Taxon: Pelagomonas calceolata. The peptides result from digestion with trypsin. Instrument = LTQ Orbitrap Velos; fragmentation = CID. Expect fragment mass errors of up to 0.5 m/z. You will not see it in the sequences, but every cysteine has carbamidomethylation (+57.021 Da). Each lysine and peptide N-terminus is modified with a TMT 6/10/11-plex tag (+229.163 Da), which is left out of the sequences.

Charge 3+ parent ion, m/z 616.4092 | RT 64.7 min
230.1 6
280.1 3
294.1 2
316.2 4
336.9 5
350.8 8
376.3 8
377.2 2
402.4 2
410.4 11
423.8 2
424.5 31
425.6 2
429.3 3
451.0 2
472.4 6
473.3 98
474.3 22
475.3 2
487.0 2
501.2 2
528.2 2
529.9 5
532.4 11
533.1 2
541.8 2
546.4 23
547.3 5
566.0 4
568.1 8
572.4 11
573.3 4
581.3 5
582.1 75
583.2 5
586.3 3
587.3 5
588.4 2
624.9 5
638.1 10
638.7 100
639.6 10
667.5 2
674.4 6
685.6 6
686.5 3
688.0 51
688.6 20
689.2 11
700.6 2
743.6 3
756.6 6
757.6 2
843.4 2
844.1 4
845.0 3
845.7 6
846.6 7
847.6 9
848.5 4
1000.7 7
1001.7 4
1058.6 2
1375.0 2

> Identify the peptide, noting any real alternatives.
KLFPFALVPK
Confidence in the match: high, 99%
Alternatives: none

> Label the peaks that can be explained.
- b2 2+, 350.8
- y1, 376.3
- y1 iso1, 377.2
- b3 2+, 424.5
- y2, 473.3
- y2 iso1, 474.3
- b5 2+, 546.4
- y3, 572.4
- y3 iso1, 573.3
- b6 2+, 582.1
- b7 2+, 638.7
- y4-H2O, 667.5
- y4, 685.6
- y4 iso1, 686.5
- b8 2+, 688.0
- b2, 700.6
- y5, 756.6
- y5 iso1, 757.6
- b3, 847.6
- b3 iso1, 848.5
- y7, 1000.7
- y7 iso1, 1001.7
- b8, 1375.0

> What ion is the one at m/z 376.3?
For m/z 376.3, the assignment is y1: the last residue (K), charge 1+.